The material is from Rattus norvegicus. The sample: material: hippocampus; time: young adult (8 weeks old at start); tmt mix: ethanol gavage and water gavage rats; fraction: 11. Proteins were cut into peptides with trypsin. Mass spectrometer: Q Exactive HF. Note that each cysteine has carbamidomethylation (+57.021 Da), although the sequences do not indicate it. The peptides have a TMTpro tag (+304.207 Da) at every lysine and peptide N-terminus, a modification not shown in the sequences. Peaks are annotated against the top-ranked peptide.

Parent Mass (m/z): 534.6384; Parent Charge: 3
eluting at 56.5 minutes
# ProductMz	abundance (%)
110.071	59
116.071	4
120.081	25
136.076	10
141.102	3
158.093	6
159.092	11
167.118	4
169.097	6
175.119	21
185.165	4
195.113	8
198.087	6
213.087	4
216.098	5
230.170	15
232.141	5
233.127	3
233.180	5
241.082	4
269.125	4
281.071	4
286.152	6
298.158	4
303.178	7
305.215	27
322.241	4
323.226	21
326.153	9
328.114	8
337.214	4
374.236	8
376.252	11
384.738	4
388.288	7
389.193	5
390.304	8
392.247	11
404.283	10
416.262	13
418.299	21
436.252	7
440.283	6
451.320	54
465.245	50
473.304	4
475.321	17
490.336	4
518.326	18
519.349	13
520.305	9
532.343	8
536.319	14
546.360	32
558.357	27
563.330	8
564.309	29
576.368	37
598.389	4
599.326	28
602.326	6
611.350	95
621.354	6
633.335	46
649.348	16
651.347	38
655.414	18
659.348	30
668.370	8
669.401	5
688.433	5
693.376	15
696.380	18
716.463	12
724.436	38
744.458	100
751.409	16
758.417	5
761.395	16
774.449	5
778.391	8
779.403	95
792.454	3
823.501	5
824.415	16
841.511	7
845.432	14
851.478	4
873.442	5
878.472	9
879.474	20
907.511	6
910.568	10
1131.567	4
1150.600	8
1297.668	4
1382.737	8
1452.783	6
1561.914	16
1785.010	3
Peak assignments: 305.215 (tag ion), 451.320 (y1), 465.245 (b1), 536.319 (a2), 564.309 (b2), 611.350 (y2), 633.335 (b3-H2O), 651.347 (b3), 724.436 (y3), 751.409 (a4), 761.395 (b4-H2O), 779.403 (b4), 823.501 (y4), 878.472 (b5)
Proposed peptides:
#1 CVSQVICK (secure)
Elemental formula: C56[13C]14H122N14[15N]4O19S2
Calculated monoisotopic mass: 1600.8926 Da
Explained intensity: 35%
Bonds covered: 7 of 7
Neutral mass: 1600.893 Da
Residues the ladder does not order: none